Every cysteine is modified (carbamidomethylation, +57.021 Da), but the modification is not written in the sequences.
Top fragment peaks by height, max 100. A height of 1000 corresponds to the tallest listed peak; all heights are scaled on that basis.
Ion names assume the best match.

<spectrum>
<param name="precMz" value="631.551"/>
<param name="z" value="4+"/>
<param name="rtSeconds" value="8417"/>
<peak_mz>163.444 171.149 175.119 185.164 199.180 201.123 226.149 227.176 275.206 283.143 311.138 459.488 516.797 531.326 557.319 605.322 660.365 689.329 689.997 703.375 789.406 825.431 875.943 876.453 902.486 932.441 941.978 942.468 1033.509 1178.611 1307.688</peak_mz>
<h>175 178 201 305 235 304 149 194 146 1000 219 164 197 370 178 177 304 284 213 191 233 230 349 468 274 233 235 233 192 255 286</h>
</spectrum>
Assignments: 283.143 is a2, 311.138 is b2, 531.326 is y4, 660.365 is y5, 703.375 is y11^2, 789.406 is y6, 825.431 is y13^2, 875.943 is y14^2, 902.486 is y7, 1033.509 is y16-H2O^2, 1178.611 is y9
Candidate: FYEWM[+15.9949]TDEVKEFLEEVERK, 0.98
PTMs: oxidation on M5; Taxon: Aquifex aeolicus; Residues the ladder does not order: F1-Y2, E3-M5, D7-E8, V9-K10, E11-F12, V16-K19

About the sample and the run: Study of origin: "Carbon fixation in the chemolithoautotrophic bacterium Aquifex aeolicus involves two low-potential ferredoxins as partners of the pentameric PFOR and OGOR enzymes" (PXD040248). Origin (species): Aquifex aeolicus. Experimental condition: strain: VF5; material: cells; medium: SME mineral medium with H2/CO2 and thiosulfate; time: late exponential phase; extract: soluble fraction. The protease used was trypsin. Which instrument and fragmentation? Q Exactive and HCD.